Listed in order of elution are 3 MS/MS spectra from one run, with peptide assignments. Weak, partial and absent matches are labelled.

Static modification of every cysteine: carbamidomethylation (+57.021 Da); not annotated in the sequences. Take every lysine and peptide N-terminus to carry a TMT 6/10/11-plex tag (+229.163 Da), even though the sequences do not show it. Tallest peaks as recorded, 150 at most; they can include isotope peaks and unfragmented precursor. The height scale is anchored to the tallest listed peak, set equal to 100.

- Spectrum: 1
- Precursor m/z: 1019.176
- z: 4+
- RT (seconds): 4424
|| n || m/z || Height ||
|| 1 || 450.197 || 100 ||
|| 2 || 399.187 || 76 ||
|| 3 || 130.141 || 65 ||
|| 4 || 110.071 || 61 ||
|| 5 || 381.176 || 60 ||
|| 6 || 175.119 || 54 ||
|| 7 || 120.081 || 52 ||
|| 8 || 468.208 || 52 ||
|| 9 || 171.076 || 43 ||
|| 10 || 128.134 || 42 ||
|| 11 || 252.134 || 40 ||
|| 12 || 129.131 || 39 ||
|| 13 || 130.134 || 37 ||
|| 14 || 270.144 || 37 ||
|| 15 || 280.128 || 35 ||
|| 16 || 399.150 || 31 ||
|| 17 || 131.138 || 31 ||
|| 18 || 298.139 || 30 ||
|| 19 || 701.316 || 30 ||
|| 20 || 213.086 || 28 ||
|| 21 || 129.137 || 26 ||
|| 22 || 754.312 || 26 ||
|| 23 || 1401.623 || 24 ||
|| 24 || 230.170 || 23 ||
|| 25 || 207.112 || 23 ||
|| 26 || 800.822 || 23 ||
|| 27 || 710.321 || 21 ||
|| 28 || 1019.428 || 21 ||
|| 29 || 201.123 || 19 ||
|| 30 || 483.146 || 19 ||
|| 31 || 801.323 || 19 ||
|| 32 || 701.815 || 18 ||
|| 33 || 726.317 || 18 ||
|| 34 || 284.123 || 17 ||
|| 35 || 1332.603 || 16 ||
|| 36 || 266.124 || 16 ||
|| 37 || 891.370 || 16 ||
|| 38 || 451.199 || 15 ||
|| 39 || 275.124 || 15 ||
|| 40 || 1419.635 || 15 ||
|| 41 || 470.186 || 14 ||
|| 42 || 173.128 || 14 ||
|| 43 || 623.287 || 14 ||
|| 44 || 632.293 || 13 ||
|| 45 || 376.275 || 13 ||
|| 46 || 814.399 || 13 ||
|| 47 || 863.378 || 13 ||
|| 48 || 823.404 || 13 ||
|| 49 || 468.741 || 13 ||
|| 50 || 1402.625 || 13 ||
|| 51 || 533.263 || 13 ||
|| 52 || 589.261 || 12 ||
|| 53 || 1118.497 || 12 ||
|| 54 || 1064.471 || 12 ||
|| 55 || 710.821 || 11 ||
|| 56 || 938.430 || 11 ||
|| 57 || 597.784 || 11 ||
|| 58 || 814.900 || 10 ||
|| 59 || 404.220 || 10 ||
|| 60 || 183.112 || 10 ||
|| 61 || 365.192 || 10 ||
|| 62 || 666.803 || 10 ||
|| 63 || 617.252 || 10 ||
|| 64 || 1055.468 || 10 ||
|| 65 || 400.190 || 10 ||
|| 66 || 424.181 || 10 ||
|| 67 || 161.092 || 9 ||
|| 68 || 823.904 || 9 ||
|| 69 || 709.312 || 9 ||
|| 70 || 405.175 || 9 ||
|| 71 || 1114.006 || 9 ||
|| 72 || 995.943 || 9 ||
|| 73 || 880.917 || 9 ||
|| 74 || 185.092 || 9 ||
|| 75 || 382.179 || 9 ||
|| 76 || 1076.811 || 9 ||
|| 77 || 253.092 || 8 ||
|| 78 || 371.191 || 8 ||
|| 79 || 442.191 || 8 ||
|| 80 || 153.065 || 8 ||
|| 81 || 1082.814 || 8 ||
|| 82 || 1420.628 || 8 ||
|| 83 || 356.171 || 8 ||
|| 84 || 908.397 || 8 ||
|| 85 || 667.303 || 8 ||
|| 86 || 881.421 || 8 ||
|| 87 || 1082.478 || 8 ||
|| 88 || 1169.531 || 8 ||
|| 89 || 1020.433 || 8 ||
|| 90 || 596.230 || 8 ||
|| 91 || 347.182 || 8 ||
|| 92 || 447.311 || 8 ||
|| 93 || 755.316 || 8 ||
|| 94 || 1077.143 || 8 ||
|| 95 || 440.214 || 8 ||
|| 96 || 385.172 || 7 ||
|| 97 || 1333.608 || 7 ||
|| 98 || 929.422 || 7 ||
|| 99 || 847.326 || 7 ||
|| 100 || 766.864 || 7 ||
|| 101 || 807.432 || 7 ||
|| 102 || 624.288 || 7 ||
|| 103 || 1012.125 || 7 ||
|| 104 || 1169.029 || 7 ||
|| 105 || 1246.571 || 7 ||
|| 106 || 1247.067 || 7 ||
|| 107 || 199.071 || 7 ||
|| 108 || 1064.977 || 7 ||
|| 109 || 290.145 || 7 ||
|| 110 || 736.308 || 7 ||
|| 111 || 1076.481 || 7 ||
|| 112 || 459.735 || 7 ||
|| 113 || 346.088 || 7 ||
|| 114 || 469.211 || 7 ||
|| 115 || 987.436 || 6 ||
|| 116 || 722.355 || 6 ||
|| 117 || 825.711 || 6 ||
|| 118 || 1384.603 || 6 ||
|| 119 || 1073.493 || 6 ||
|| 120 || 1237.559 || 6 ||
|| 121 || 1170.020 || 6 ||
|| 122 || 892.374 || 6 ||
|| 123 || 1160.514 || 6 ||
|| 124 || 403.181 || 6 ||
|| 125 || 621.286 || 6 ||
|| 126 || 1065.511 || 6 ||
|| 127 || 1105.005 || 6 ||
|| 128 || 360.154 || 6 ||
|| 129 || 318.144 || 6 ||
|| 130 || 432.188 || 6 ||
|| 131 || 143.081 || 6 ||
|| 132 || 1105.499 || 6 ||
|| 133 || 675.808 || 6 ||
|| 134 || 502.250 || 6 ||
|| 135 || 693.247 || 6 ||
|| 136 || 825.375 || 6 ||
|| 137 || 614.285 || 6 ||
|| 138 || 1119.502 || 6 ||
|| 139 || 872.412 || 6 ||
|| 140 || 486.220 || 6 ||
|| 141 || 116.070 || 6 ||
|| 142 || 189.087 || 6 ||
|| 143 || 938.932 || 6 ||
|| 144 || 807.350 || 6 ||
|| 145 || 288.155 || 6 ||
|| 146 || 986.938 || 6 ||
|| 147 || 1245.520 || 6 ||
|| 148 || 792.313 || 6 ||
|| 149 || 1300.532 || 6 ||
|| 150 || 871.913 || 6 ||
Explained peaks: no ion series assigned
Peptide: none found
Precursor neutral mass: 4072.675 Da

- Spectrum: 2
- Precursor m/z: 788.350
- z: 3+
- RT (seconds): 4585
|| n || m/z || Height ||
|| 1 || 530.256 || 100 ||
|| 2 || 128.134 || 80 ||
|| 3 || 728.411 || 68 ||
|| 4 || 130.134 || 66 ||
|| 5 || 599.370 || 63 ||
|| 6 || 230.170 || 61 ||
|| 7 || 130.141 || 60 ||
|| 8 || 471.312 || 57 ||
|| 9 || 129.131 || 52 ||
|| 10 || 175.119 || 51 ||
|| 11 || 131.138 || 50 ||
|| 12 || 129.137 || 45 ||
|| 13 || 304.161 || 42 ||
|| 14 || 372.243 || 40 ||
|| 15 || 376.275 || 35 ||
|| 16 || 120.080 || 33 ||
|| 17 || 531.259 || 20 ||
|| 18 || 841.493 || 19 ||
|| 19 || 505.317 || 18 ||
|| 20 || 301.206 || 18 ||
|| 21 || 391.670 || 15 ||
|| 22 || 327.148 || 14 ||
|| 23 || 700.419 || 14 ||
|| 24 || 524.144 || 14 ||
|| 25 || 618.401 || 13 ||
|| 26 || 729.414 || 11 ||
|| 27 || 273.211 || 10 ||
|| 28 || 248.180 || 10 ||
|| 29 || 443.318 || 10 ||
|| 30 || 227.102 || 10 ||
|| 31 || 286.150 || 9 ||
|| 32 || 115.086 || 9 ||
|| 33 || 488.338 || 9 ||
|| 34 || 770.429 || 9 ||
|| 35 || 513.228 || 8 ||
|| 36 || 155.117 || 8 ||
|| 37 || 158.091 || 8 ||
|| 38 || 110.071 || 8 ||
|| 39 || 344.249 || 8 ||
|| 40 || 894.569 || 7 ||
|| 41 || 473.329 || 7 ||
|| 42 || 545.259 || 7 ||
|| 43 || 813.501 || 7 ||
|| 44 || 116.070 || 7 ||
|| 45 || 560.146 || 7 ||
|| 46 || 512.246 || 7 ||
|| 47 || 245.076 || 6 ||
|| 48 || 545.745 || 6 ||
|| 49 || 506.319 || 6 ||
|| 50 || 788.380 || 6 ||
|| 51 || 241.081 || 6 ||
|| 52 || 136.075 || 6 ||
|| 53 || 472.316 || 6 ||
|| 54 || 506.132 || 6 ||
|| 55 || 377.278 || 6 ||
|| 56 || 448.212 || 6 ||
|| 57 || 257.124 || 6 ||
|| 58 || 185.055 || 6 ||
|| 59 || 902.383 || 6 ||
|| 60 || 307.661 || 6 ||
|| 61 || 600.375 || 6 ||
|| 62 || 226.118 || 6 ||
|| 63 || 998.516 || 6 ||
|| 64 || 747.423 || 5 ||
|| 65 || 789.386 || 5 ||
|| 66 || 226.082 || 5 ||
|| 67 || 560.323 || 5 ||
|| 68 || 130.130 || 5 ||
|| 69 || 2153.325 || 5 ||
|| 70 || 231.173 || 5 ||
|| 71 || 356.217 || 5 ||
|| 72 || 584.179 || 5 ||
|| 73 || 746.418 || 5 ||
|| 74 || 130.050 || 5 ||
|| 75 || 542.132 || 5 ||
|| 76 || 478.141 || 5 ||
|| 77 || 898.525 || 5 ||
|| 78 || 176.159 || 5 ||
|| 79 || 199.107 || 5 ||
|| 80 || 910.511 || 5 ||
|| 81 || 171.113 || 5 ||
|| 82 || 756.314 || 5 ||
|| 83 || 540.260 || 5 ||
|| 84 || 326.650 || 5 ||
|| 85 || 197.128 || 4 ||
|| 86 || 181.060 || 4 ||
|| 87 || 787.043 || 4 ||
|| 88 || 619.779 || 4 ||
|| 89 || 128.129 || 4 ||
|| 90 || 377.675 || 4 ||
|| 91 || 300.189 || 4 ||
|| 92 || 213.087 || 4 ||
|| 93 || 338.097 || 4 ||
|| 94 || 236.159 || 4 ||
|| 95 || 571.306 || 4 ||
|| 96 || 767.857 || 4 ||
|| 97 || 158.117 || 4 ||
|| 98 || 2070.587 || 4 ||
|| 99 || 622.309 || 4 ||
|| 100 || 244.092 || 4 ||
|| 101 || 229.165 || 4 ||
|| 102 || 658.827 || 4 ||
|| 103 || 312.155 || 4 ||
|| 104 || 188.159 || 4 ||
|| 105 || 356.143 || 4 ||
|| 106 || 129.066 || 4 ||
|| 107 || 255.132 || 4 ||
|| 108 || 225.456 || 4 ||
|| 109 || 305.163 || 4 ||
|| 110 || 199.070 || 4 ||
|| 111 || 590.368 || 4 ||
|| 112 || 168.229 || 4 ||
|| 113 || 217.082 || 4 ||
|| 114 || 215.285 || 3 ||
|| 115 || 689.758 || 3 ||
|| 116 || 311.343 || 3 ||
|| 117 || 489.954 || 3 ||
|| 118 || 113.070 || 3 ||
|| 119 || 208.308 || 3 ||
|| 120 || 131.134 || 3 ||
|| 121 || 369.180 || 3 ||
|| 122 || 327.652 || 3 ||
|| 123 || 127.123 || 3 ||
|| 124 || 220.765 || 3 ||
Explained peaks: reporter = 128.134 | b5 = 728.411 | reporter = 130.134 | b4 = 599.370 | intact tag = 230.170 | reporter = 130.141 | reporter = 129.131 | y1 = 175.119 | reporter = 131.138 | reporter = 129.137 | y2 = 304.161 | b1 = 301.206 | a5 = 700.419 | b5 isotope = 729.414 | a1 = 273.211 | y2-H2O = 286.150 | y1-NH3 = 158.091 | b4 isotope = 600.375 | reporter = 130.130 | intact tag isotope = 231.173 | reporter = 128.129 | y2 isotope = 305.163 | reporter = 131.134 | reporter = 127.123
Peptide: AQLGEQRS[Phospho]EQQDS[Phospho]GRER 55%; or anything else 45%
Precursor neutral mass: 2362.028 Da

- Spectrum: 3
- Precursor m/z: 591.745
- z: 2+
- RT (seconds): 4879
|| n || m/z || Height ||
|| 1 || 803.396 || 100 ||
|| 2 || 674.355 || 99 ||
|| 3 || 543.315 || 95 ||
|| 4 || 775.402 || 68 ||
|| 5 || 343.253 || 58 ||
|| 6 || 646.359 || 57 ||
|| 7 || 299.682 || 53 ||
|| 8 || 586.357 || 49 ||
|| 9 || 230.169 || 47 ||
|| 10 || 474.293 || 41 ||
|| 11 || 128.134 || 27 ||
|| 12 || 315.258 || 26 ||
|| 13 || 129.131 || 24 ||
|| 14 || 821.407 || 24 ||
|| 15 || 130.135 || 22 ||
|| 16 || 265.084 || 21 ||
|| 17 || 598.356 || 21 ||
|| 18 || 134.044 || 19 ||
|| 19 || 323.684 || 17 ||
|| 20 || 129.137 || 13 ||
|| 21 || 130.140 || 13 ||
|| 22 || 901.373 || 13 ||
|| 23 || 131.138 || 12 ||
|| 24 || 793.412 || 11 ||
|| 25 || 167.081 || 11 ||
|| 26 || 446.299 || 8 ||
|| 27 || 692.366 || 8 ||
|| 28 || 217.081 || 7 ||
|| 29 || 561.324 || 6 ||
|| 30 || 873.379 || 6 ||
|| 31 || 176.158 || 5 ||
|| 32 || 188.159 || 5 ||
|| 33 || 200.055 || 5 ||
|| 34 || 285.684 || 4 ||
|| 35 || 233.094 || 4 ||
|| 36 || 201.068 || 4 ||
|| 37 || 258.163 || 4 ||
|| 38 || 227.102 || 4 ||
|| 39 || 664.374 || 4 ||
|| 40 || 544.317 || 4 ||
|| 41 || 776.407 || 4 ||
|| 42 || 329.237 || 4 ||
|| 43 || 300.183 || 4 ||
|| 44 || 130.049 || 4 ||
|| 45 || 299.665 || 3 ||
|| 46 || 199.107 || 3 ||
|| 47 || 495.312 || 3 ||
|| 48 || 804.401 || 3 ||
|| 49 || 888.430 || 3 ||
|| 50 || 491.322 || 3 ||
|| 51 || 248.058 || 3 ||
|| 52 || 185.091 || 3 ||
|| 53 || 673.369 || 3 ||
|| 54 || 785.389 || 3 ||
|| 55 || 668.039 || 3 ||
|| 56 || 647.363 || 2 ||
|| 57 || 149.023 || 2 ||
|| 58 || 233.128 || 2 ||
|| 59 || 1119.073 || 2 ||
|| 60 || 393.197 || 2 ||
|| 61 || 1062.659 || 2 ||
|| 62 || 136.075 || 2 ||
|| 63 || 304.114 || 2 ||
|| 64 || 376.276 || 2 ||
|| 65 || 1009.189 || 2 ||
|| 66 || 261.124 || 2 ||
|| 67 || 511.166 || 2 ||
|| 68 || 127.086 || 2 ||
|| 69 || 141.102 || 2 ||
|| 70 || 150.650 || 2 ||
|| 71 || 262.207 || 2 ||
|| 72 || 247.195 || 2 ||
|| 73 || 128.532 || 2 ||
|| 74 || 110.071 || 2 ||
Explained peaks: no ion series assigned
Peptide: none found
Precursor neutral mass: 1181.475 Da

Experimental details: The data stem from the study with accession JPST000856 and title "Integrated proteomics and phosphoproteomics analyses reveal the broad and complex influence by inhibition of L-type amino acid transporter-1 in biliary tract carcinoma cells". Source species: Homo sapiens. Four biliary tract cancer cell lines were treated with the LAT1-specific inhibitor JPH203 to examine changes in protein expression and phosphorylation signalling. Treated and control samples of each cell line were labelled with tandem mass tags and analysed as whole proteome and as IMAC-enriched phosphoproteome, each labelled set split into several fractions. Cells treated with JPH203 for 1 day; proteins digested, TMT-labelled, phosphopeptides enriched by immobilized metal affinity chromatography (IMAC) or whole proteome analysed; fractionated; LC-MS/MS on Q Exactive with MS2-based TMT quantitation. Digest: trypsin. For these measurements the instrument was Q Exactive.